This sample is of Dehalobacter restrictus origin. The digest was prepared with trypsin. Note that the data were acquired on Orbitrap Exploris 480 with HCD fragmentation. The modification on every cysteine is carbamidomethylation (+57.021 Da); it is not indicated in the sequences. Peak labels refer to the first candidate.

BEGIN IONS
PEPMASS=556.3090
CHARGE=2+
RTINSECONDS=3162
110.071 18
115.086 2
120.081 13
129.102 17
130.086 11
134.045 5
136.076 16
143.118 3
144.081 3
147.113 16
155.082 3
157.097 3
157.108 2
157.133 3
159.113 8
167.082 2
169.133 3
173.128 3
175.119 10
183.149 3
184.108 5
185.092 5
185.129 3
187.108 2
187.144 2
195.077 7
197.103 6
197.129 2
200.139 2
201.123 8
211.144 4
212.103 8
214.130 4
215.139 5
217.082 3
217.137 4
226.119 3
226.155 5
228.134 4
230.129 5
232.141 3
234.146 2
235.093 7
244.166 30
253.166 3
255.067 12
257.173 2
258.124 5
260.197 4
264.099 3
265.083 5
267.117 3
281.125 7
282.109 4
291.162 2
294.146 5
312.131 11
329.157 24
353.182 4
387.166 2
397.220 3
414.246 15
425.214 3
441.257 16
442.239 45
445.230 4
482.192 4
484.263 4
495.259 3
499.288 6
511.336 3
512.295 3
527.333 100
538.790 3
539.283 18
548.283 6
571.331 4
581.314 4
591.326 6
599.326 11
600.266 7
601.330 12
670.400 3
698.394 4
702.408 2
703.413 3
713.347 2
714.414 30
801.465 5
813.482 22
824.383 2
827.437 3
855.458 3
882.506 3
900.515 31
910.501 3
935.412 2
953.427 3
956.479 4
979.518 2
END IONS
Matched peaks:
134.045  y1
184.108  a2
195.077  b2-17
212.103  b2
217.082  y2-18
235.093  y2
281.125  b3-18
282.109  b3-17
445.230  y4
499.288  y9^2
601.330  y5
714.414  y6
813.482  y7
882.506  y8-18
900.515  y8
Candidates:
1. NPSVIRPLTD 99%
Modifications: none | Chemical formula: C48H82N14O16 | Error: +0.1 ppm | Bonds covered: 8 of 9 | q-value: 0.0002 | Source protein: Dihydroxy-acid dehydratase (ilvD, A0A857DJ01) | Position in protein: 357-366 | Observed mass: 1110.603 Da | Termini: one end was not made by the enzyme | Stretches of unproven order: P7-L8